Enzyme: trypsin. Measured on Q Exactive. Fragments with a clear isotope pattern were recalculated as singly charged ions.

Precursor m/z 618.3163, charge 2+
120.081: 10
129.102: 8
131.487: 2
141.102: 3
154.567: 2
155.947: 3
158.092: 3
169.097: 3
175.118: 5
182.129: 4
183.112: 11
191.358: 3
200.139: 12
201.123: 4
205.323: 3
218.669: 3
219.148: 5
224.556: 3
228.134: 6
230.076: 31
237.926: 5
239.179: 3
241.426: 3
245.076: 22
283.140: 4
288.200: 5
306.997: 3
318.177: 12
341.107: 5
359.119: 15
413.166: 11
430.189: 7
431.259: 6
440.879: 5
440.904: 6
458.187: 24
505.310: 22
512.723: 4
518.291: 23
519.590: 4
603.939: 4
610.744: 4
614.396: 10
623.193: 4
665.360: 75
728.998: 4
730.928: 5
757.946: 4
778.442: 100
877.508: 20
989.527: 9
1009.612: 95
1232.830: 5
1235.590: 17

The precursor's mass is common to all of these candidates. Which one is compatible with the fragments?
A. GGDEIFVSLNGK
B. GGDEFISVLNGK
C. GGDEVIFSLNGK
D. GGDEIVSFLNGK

Answer: C
The b and y ion matches total 6 for A, 5 for B, 9 for C and 6 for D.

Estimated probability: 99%
Fragment matches: y3 +NGK (318.177); y4 +L (431.259); y5 +S (518.291); y6 +F (665.360); y7 +I (778.442); y8 +V (877.508); b3 +GGD (230.076); b4 +E (359.119); b5 +V (458.187); y1-H2O (129.102); y9-NH3 (989.527); b4-H2O (341.107); a5 (430.189); internal SL-H2O (183.112); internal LN-CO (200.139); internal SL (201.123); internal LN (228.134); internal DE (245.076); Imm-F (120.081)